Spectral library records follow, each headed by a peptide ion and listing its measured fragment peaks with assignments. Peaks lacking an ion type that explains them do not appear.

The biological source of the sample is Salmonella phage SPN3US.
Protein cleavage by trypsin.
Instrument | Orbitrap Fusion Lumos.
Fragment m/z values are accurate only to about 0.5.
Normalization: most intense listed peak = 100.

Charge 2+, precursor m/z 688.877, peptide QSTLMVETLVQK
147.2 26% (y1)
198.1 19% (b2-18)
216.2 31% (b2)
257.2 20% (y2-18)
258.1 30% (y2-17)
275.2 38% (y2)
299.2 24% (b3-18)
317.2 19% (b3)
374.2 28% (y3)
412.2 17% (b4-18)
413.2 55% (b4-17)
487.3 16% (y4)
543.3 22% (b5-18)
588.4 29% (y5)
679.9 100% (p-18^2)
717.4 52% (y6)
816.4 78% (y7)
947.5 71% (y8)
1060.5 19% (y9)
1085.5 32% (b10-17)
1161.5 22% (y10)
Estimated confidence: 99%

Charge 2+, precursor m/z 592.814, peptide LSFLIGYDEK
120.1 100% (imm F)
129.1 33% (y1-18)
136.2 80% (imm Y)
147.2 33% (y1)
173.2 51% (a2)
183.2 49% (b2-18)
201.3 45% (b2)
330.2 38% (b3-18)
611.3 42% (y5)
631.3 87% (b6)
724.3 31% (y6)
837.4 32% (y7)
Estimated confidence: 99%

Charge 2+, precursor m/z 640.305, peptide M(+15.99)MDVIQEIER
175.2 26% (y1)
251.2 14% (a2)
279.1 45% (b2)
394.1 62% (b3)
417.3 19% (y3)
465.2 28% (a4)
493.2 39% (b4)
546.2 31% (y4)
631.5 17% (p-18^2)
657.3 14% (y5-17)
674.3 85% (y5)
787.4 100% (y6)
886.4 54% (y7)
1001.4 97% (y8)
1002.4 15% (y8+i)
1132.5 15% (y9)
Estimated confidence: 85%
Other contenders: MM(+15.99)DVIQEIER, 15%

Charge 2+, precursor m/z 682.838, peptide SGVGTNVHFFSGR
110.2 14% (imm H)
175.2 20% (y1)
215.1 10% (y2-17)
226.2 16% (b3-18)
232.1 14% (y2)
244.2 14% (b3)
273.1 10% (a4)
319.1 19% (y3)
375.7 25% (y6^2)
384.2 10% (b5-18)
466.2 40% (y4)
498.3 10% (b6-18)
532.9 12% (y9^2)
552.4 18% (y10-18^2)
561.2 30% (y10^2)
610.7 12% (y11^2)
613.3 65% (y5)
615.3 10% (b7)
674.0 27% (p-18^2)
750.3 100% (y6)
751.3 9% (y6+i)
752.3 11% (b8)
849.4 24% (y7)
963.4 31% (y8)
1064.4 13% (y9)
1121.5 34% (y10)
Estimated confidence: 99%